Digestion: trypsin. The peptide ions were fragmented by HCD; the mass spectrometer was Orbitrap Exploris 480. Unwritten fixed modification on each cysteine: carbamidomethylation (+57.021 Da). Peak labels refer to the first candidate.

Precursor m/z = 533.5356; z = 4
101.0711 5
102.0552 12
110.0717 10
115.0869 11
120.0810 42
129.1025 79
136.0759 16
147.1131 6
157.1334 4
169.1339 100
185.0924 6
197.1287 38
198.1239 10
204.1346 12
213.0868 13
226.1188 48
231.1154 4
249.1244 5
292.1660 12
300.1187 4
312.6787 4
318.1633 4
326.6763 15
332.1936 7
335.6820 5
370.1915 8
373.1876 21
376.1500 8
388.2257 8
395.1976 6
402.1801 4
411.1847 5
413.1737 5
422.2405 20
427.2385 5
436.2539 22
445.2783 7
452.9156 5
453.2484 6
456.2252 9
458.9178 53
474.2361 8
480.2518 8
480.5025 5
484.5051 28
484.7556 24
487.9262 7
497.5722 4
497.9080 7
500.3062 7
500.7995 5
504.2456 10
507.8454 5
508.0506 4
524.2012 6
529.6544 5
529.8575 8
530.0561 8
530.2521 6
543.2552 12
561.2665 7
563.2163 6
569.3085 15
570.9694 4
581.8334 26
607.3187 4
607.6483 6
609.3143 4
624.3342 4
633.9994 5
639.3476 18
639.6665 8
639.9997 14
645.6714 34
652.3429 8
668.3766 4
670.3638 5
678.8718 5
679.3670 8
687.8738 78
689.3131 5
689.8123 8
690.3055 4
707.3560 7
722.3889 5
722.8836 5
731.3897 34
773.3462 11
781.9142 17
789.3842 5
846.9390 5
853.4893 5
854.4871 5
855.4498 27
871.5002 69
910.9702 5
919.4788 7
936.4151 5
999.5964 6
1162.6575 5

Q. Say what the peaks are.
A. 147.1131 [y(1) +K]; 204.1346 [y(2) +G]; 332.1936 [y(3) +Q]; 445.2783 [y(4) +L]; 871.5002 [y(8)]; 436.2539 [y(8)(2+)]; 999.5964 [y(9) +K]; 500.3062 [y(9)(2+)]; 1162.6575 [y(10) +Y]; 581.8334 [y(10)(2+)]; 388.2257 [y(10)(3+)]; 639.3476 [y(11)(2+) +D]; 687.8738 [y(12)(2+) +P]; 458.9178 [y(12)(3+)]; 731.3897 [y(13)(2+) +S]; 487.9262 [y(13)(3+)]; 781.9142 [y(14)(2+) +T]; 855.4498 [y(15)(2+) +F]; 919.4788 [y(16)(2+) +Q]; 645.6714 [y(17)(3+) +P]; 484.5051 [y(17)(4+)]; 197.1287 [b(2) +PV]; 422.2405 [b(4) +PQ]; 569.3085 [b(5) +F]; 670.3638 [b(6) +T]; 129.1025 [y(1)-18]; 853.4893 [y(8)-18]; 678.8718 [y(12)-18(2+)]; 679.3670 [y(12)-17(2+)]; 722.3889 [y(13)-18(2+)]; 722.8836 [y(13)-17(2+)]; 846.9390 [y(15)-17(2+)]; 910.9702 [y(16)-17(2+)]; 652.3429 [b(6)-18]; 169.1339 [a(2)]; 185.0924 [int(SP)]; 198.1239 [int(PQ-28)]; 213.0868 [int(PD)]; 226.1188 [int(PQ)]; 231.1154 [int(FT-18)]; 249.1244 [int(FT)]; 292.1660 [int(YK)]; 300.1187 [int(SPD)]; 373.1876 [int(PQF)]; 376.1500 [int(PDY)]; 474.2361 [int(PQFT)]; 504.2456 [int(PDYK)]; 561.2665 [int(PQFTS)]; 668.3766 [int(PSNKLQ)]; 101.0711 [imm Q]; 120.0810 [imm F]; 136.0759 [imm Y]; 484.7556 [y(17)(4+) isotope]; 854.4871 [y(8)-18 isotope]

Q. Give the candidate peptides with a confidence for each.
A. PVPQFTSPDYKPSNKLQGK
Assignment confidence: 0.99
Next best: none